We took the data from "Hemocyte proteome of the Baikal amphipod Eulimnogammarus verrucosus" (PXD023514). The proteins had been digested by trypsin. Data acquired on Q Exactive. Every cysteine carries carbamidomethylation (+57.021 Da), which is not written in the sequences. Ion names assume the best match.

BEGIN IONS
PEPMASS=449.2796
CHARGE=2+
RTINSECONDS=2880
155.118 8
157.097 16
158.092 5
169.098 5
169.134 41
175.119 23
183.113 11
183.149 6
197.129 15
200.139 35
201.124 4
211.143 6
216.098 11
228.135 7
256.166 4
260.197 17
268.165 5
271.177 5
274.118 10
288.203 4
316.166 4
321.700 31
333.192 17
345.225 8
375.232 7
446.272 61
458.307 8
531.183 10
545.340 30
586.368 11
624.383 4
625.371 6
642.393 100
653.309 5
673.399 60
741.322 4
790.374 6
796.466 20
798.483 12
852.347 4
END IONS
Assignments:
y1 +R 175.119
y2 +L 288.203
y3 +S 375.232
y4 +A 446.272
y5 +V 545.340
y6 +P 642.393
y6 2+ 321.700
y8 +GV 798.483
b2 +VG 157.097
b3 +V 256.166
y1-NH3 158.092
y2-NH3 271.177
y6-H2O 624.383
y6-NH3 625.371
int. VP-CO 169.134
int. SL-H2O 183.113
int. VP 197.129
int. SL 201.124
int. PVA 268.165
Putative IDs: {"VGVPVASLR": 0.99}
Modified residues: none
Chemical formula: C40H72N12O11
Monoisotopic mass: 896.5444 Da
Share of listed intensity explained: 59%
Bond coverage: 8 of 8
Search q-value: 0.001
Measured neutral mass: 896.545 Da
Order not fixed by the main ion series: none